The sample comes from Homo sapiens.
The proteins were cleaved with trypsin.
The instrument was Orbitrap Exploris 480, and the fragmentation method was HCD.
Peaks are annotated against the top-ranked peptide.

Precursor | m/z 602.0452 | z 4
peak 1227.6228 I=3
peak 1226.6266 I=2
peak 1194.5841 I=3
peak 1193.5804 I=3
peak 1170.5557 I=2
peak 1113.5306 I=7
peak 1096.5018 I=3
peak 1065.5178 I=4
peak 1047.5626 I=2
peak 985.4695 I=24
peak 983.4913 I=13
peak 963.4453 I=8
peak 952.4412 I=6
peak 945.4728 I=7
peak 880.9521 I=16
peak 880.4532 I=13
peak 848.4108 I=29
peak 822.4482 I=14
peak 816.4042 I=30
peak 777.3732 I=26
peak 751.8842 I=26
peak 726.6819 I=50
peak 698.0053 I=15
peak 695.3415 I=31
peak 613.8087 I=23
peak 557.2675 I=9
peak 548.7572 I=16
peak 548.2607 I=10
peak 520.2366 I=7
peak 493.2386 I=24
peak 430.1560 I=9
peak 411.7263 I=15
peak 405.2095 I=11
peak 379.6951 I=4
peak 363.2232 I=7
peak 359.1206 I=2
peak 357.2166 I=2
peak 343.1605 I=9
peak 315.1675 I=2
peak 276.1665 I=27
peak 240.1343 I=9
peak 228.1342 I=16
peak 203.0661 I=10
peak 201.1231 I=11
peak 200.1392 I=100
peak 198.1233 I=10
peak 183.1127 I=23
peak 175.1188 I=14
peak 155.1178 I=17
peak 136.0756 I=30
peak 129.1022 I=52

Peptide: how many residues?
The peptide is 20 residues long.

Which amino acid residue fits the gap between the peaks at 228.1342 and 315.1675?
With a residue mass of 87.0320, serine (S) matches the gap of 87.0333.

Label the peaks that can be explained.
175.1188 → y1 +R
276.1665 → y2 +T
405.2095 → y3 +E
520.2366 → y4 +D
777.3732 → y6 +KE
848.4108 → y7 +A
985.4695 → y8 +H
493.2386 → y8²⁺
1113.5306 → y9 +Q
557.2675 → y9²⁺
613.8087 → y10²⁺ +I
695.3415 → y11²⁺ +Y
751.8842 → y12²⁺ +L
816.4042 → y13²⁺ +E
880.4532 → y14²⁺ +K
726.6819 → y18³⁺
228.1342 → b2 +NL
315.1675 → b3 +S
1096.5018 → y9-NH3
548.2607 → y9-H2O²⁺
548.7572 → y9-NH3²⁺
200.1392 → a2
183.1127 → int(LS-H2O)
201.1231 → int(LS)
203.0661 → int(SD)
136.0756 → Imm-Y
880.9521 → y14²⁺+i

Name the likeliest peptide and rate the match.
NLSDSEKELYIQHAKEDETR
Posterior probability: 99%

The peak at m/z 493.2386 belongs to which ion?
m/z 493.2386, ion y8²⁺, the last 8 residues (HAKEDETR), charge 2+.